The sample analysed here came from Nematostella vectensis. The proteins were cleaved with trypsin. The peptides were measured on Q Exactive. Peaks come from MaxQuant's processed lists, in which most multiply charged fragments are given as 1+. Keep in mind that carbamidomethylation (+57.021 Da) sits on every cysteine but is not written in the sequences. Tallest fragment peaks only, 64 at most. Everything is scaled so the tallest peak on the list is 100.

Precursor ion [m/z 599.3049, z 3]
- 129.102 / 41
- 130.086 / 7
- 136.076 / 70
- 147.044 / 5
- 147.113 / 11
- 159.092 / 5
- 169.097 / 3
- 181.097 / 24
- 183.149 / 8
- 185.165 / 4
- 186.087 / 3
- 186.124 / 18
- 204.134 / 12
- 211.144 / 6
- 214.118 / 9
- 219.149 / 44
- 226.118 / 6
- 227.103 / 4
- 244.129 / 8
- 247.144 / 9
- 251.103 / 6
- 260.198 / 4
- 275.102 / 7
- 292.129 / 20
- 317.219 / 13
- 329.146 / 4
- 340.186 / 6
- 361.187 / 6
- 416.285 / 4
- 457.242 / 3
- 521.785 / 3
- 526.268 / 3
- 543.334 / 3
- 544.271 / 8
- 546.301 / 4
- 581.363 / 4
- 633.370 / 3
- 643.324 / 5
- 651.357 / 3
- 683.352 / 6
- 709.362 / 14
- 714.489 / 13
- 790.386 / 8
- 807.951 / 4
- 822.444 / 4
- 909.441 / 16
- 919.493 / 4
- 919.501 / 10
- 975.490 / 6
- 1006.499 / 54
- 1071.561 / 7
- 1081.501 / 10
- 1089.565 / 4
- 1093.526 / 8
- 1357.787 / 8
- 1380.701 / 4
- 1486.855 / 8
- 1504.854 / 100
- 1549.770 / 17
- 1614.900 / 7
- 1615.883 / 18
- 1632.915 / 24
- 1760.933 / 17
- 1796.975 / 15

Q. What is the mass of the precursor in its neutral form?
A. 1794.893 Da, which is the difference m/z − 1.00728 multiplied by 3.

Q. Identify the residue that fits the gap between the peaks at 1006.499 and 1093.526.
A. A gap of 87.027 fits serine (S), residue mass 87.032.

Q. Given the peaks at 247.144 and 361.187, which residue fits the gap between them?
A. Delta = 114.043; match: asparagine (N) (residue mass 114.043).

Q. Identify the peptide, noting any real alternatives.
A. FVNVDKSPPEFNFQK (high)

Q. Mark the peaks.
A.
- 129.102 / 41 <y(1)-H2O>
- 130.086 / 7 <y(1)-NH3>
- 136.076 / 70 <?>
- 147.044 / 5 <?>
- 147.113 / 11 <y(1)>
- 159.092 / 5 <?>
- 169.097 / 3 <?>
- 181.097 / 24 <?>
- 183.149 / 8 <?>
- 185.165 / 4 <?>
- 186.087 / 3 <?>
- 186.124 / 18 <?>
- 204.134 / 12 <?>
- 211.144 / 6 <?>
- 214.118 / 9 <?>
- 219.149 / 44 <a(2)>
- 226.118 / 6 <?>
- 227.103 / 4 <?>
- 244.129 / 8 <?>
- 247.144 / 9 <b(2)>
- 251.103 / 6 <?>
- 260.198 / 4 <?>
- 275.102 / 7 <?>
- 292.129 / 20 <?>
- 317.219 / 13 <?>
- 329.146 / 4 <int(NVD)>
- 340.186 / 6 <?>
- 361.187 / 6 <b(3)>
- 416.285 / 4 <?>
- 457.242 / 3 <int(NVDK)>
- 521.785 / 3 <?>
- 526.268 / 3 <?>
- 543.334 / 3 <?>
- 544.271 / 8 <?>
- 546.301 / 4 <?>
- 581.363 / 4 <?>
- 633.370 / 3 <?>
- 643.324 / 5 <?>
- 651.357 / 3 <?>
- 683.352 / 6 <y(5)>
- 709.362 / 14 <y(12)-H2O++>
- 714.489 / 13 <?>
- 790.386 / 8 <?>
- 807.951 / 4 <?>
- 822.444 / 4 <?>
- 909.441 / 16 <y(7)>
- 919.493 / 4 <?>
- 919.501 / 10 <?>
- 975.490 / 6 <?>
- 1006.499 / 54 <y(8)>
- 1071.561 / 7 <?>
- 1081.501 / 10 <?>
- 1089.565 / 4 <?>
- 1093.526 / 8 <y(9)>
- 1357.787 / 8 <?>
- 1380.701 / 4 <?>
- 1486.855 / 8 <?>
- 1504.854 / 100 <?>
- 1549.770 / 17 <y(13)>
- 1614.900 / 7 <?>
- 1615.883 / 18 <?>
- 1632.915 / 24 <?>
- 1760.933 / 17 <?>
- 1796.975 / 15 <?>

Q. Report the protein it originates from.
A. Ribonucleoside-diphosphate reductase (NEMVEDRAFT_v1g158066, A7RFW8), residues 464 to 478.

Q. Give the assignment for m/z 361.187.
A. The peak at m/z 361.187 is b(3): the first 3 residues (FVN), charge 1+.

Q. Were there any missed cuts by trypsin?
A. 1, C-terminal to K6.

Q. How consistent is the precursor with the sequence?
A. The computed m/z is 599.3053; the error is therefore -0.7 ppm.